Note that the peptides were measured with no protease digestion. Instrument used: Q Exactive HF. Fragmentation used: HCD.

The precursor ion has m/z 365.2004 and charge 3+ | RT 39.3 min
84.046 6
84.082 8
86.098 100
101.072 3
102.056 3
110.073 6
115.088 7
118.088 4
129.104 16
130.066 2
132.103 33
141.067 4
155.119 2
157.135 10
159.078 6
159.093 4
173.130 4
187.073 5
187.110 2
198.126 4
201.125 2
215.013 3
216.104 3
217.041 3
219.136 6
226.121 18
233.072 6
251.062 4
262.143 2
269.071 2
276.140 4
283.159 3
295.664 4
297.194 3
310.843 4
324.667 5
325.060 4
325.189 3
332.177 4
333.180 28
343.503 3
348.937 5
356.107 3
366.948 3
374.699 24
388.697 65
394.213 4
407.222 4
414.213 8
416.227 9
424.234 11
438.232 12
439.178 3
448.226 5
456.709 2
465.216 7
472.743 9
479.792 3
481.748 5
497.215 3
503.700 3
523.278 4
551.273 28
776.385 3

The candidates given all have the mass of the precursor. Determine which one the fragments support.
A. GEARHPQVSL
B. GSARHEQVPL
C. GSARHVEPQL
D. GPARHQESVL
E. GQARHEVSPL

A, sequence GEARHPQVSL. The b and y ions that match come to 11 for A, 3 for B, 3 for C, 5 for D and 2 for E.

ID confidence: very high, 99%
Fragment ions:
mz,ion
86.098,imm(L/I)
388.697,b7²⁺
132.103,y1
551.273,b5
226.121,int. PQ
438.232,b8²⁺
472.743,b9-H2O²⁺
414.213,b4
159.078,a2
219.136,y2
84.046,imm(E-H2O)
110.073,imm(H)
481.748,b9²⁺
187.073,b2
324.667,b6²⁺
332.177,y6-NH3²⁺
198.126,int. PQ-CO
276.140,b5²⁺
523.278,a5
776.385,b7
325.189,int. PQV
102.056,imm(E)
101.072,imm(Q)
201.125,y2-H2O
187.110,int. VS